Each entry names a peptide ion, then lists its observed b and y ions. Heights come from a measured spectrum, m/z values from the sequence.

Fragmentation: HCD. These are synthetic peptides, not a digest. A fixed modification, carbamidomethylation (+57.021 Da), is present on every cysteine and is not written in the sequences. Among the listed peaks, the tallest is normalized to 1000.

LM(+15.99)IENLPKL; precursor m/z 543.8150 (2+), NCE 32
[132.102]=130 = y1
[260.197]=210 = y2
[261.127]=590 = b2
[357.250]=1000 = y3
[374.211]=80 = b3
[470.334]=100 = y4
[487.273]=80 = y8++
[503.253]=30 = b4
[584.377]=140 = y5
[617.296]=190 = b5
[713.419]=280 = y6
[730.380]=80 = b6
[826.503]=650 = y7
[973.539]=150 = y8

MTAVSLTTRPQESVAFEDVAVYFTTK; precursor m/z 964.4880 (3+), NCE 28
[147.113]=146 = y1
[233.095]=561 = b2
[248.160]=244 = y2
[304.133]=878 = b3
[349.208]=488 = y3
[403.201]=463 = b4
[490.233]=146 = b5
[496.277]=683 = y4
[603.317]=146 = b6
[658.337]=73 = b12++
[659.340]=1000 = y5
[701.853]=171 = b13++
[758.408]=537 = y6
[786.906]=171 = b15++
[829.445]=780 = y7
[860.440]=73 = b16++
[928.514]=342 = y8
[961.514]=683 = b9
[982.475]=146 = b18++
[1043.541]=512 = y9
[1044.026]=73 = y18++
[1094.550]=219 = y19++
[1145.073]=390 = y20++
[1172.583]=659 = y10
[1186.625]=122 = b11
[1201.616]=244 = y21++
[1245.132]=780 = y22++
[1294.666]=73 = y23++
[1319.652]=488 = y11
[1322.652]=98 = b24++
[1330.184]=195 = y24++
[1390.689]=488 = y12
[1402.699]=73 = b13
[1501.768]=122 = b14
[1572.805]=122 = b15

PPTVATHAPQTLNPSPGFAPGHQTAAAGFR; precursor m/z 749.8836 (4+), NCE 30
[175.119]=40 = y1
[296.160]=10 = b3
[352.690]=90 = b7++
[379.209]=30 = y3
[388.208]=120 = b8++
[395.229]=40 = b4
[450.246]=30 = y4
[466.266]=50 = b5
[479.746]=90 = y9++
[495.585]=120 = y15+++
[500.764]=230 = b10++
[508.257]=10 = y10++
[521.283]=50 = y5
[551.288]=220 = b11++
[556.783]=440 = y11++
[556.946]=70 = y17+++
[567.314]=40 = b6
[592.302]=170 = y12++
[594.961]=30 = y18+++
[607.830]=110 = b12++
[664.852]=480 = b13++
[665.836]=80 = y13++
[666.338]=10 = y20+++
[693.368]=140 = y7
[694.347]=80 = y14++
[704.373]=120 = b7
[713.378]=30 = b14++
[741.375]=250 = y22+++
[742.873]=1000 = y15++
[756.894]=70 = b15++
[765.054]=20 = y23+++
[775.410]=410 = b8
[786.389]=180 = y16++
[821.426]=160 = y8
[833.931]=20 = b17++
[834.916]=760 = y17++
[891.937]=220 = y18++
[892.449]=180 = b28+++
[907.465]=20 = b18++
[948.479]=60 = y19++
[958.485]=40 = y9
[967.158]=20 = y29+++
[999.003]=50 = y20++
[1000.521]=40 = b10
[1015.507]=60 = y10
[1101.569]=30 = b11
[1111.559]=60 = y22++
[1112.560]=500 = y11
[1183.597]=70 = y12
[1214.653]=50 = b12
[1328.696]=80 = b13
[1330.665]=10 = y13
[1484.739]=90 = y15

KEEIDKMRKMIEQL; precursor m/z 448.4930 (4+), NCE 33
[132.102]=1000 = y1
[258.145]=50 = b2
[387.187]=90 = b3
[430.562]=30 = b10+++
[468.256]=120 = b11+++
[468.928]=40 = y11+++
[500.271]=90 = b4
[511.271]=300 = b12+++
[511.942]=100 = y12+++
[515.771]=50 = b8++
[553.957]=110 = b13+++
[579.819]=40 = b9++
[615.298]=140 = b5
[645.339]=70 = b10++
[646.347]=70 = y10++
[701.881]=130 = b11++
[743.393]=60 = b6
[766.402]=130 = b12++

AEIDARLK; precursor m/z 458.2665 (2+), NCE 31
[147.113]=60 = y1
[201.087]=710 = b2
[244.171]=30 = y4++
[301.685]=30 = y5++
[358.227]=270 = y6++
[416.298]=50 = y3
[422.748]=120 = y7++
[487.335]=700 = y4
[602.362]=1000 = y5
[656.336]=50 = b6
[715.446]=870 = y6
[844.489]=90 = y7

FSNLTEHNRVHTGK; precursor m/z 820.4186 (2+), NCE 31
[147.113]=140 = y1
[204.134]=140 = y2
[305.182]=880 = y3
[349.151]=560 = b3
[442.241]=620 = y4
[550.268]=150 = b9++
[589.805]=380 = y10++
[646.347]=410 = y11++
[668.331]=760 = b11++
[692.325]=110 = b6
[703.368]=530 = y12++
[718.855]=560 = b12++
[746.884]=360 = y13++
[747.366]=820 = b13++
[829.384]=170 = b7
[943.427]=110 = b8
[948.512]=950 = y8
[1077.555]=590 = y9
[1099.528]=370 = b9
[1178.603]=1000 = y10
[1198.596]=540 = b10
[1291.687]=190 = y11
[1335.655]=660 = b11

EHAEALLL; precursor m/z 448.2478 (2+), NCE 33
[132.102]=670 = y1
[245.186]=240 = y2
[267.109]=320 = b2
[338.146]=240 = b3
[467.188]=200 = b4
[538.226]=1000 = b5
[651.310]=1000 = b6
[764.394]=120 = b7

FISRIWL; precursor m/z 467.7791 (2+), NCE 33
[132.102]=50 = y1
[261.160]=40 = b2
[318.181]=40 = y2
[504.293]=90 = b4
[587.366]=20 = y4
[617.377]=60 = b5
[674.398]=1000 = y5
[787.482]=220 = y6
[803.456]=50 = b6

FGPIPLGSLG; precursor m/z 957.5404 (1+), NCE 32
[189.123]=40 = y2
[302.150]=150 = b3
[333.177]=50 = y4
[415.234]=90 = b4
[446.261]=30 = y5
[512.287]=50 = b5
[543.314]=1000 = y6
[625.371]=60 = b6
[682.392]=40 = b7
[753.451]=30 = y8
[769.424]=40 = b8
[810.472]=10 = y9
[882.508]=40 = b9

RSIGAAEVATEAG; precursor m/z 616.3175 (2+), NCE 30
[147.076]=250 = y2
[276.119]=80 = y3
[278.664]=30 = b6++
[343.185]=220 = b7++
[357.224]=30 = b3
[377.167]=90 = y4
[392.719]=740 = b8++
[414.246]=40 = b4
[428.238]=400 = b9++
[448.204]=50 = y5
[478.762]=300 = b10++
[485.283]=100 = b5
[543.283]=50 = b11++
[547.272]=20 = y6
[556.320]=150 = b6
[578.801]=30 = b12++
[685.363]=1000 = b7
[784.431]=700 = b8
[855.468]=730 = b9
[956.516]=310 = b10
[1085.559]=290 = b11